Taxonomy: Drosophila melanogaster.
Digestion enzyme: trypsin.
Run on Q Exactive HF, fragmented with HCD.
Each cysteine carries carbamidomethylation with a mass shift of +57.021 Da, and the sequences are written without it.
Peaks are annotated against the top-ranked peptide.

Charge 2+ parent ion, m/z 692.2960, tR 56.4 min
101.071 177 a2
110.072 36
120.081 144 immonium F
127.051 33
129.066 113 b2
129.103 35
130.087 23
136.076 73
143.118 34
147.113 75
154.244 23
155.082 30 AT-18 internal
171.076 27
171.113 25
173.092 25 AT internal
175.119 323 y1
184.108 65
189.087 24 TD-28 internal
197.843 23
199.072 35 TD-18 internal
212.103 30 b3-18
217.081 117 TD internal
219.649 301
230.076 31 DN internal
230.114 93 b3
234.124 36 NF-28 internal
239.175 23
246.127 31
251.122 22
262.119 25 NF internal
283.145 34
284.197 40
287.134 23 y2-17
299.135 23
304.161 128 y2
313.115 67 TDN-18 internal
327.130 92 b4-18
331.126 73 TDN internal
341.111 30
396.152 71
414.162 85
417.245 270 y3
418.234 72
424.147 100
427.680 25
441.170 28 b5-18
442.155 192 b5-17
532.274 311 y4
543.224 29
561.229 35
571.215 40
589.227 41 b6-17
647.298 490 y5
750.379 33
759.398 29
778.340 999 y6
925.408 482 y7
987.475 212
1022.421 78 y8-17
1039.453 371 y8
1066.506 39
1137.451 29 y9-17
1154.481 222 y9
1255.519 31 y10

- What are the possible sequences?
  GATDNFMDDIER (confidence 0.99)

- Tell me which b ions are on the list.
  b2 and b3.

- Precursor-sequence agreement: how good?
  Referenced to the computed m/z of 692.2959, the error is +0.1 ppm.

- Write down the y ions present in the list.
  y1, y2, y3, y4, y5, y6, y7, y8, y9 and y10.